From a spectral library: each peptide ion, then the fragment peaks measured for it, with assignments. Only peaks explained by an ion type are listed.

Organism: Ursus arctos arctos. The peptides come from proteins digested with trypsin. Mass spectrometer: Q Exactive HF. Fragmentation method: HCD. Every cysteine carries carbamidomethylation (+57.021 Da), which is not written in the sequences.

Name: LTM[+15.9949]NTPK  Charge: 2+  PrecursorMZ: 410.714
x:70.066; y:226; assignment:imm. P
x:74.060; y:88; assignment:imm. T
x:84.081; y:336; assignment:imm. K-NH3
x:86.097; y:999; assignment:imm. L/I
x:129.103; y:298; assignment:y1-H2O
x:130.086; y:50; assignment:y1-NH3
x:147.112; y:67; assignment:y1
x:187.144; y:161; assignment:a2
x:244.165; y:139; assignment:y2
x:345.215; y:46; assignment:y3
x:354.172; y:54; assignment:y6++
x:441.244; y:40; assignment:y4-H2O
x:459.260; y:46; assignment:y4
x:542.291; y:80; assignment:y5-CH4SO
x:606.289; y:173; assignment:y5
x:643.342; y:142; assignment:y6-CH4SO
x:707.346; y:136; assignment:y6
Match probability: 0.99

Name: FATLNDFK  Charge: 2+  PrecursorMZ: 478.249
x:74.061; y:22; assignment:imm. T
x:84.082; y:44; assignment:imm. K-NH3
x:86.097; y:50; assignment:imm. L/I
x:120.081; y:999; assignment:imm. F
x:129.103; y:73; assignment:y1-H2O
x:130.087; y:25; assignment:y1-NH3
x:147.113; y:69; assignment:y1
x:173.092; y:14; assignment:internal AT
x:187.145; y:70; assignment:internal TL-CO
x:191.118; y:313; assignment:a2
x:197.130; y:18; assignment:internal TL-H2O
x:215.140; y:48; assignment:internal TL
x:219.114; y:139; assignment:b2
x:230.078; y:34; assignment:internal ND
x:276.173; y:17; assignment:y2-H2O
x:294.182; y:190; assignment:y2
x:302.152; y:18; assignment:b3-H2O
x:320.161; y:17; assignment:b3
x:343.162; y:30; assignment:internal LND
x:377.146; y:21; assignment:internal NDF
x:395.709; y:13; assignment:y7-H2O++
x:409.210; y:53; assignment:y3
x:444.210; y:40; assignment:internal TLND
x:506.227; y:31; assignment:y4-NH3
x:523.253; y:96; assignment:y4
x:636.337; y:64; assignment:y5
x:737.386; y:145; assignment:y6
x:790.411; y:35; assignment:y7-H2O
x:808.422; y:64; assignment:y7
Match probability: 0.99

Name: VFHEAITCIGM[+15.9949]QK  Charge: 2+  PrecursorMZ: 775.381
x:110.072; y:999; assignment:imm. H
x:120.082; y:194; assignment:imm. F
x:129.103; y:261; assignment:y1-H2O
x:215.140; y:192; assignment:internal IT
x:219.150; y:149; assignment:a2
x:239.115; y:150; assignment:internal HE-CO
x:267.111; y:513; assignment:internal HE
x:285.136; y:182; assignment:internal FH
x:384.204; y:739; assignment:b3
x:414.178; y:144; assignment:internal FHE
x:415.229; y:304; assignment:y4-CH4SO
x:479.231; y:306; assignment:y4
x:513.250; y:313; assignment:b4
x:528.312; y:155; assignment:y5-CH4SO
x:584.285; y:381; assignment:b5
x:620.314; y:465; assignment:y11-CH4SO++
x:652.312; y:429; assignment:y11++
x:688.352; y:140; assignment:y6-CH4SO
x:697.375; y:169; assignment:b6
x:789.399; y:322; assignment:y7-CH4SO
x:853.393; y:394; assignment:y7
x:902.480; y:223; assignment:y8-CH4SO
x:966.474; y:250; assignment:y8
x:973.519; y:462; assignment:y9-CH4SO
x:1037.516; y:513; assignment:y9
x:1102.560; y:373; assignment:y10-CH4SO
x:1166.557; y:289; assignment:y10
Match probability: 0.99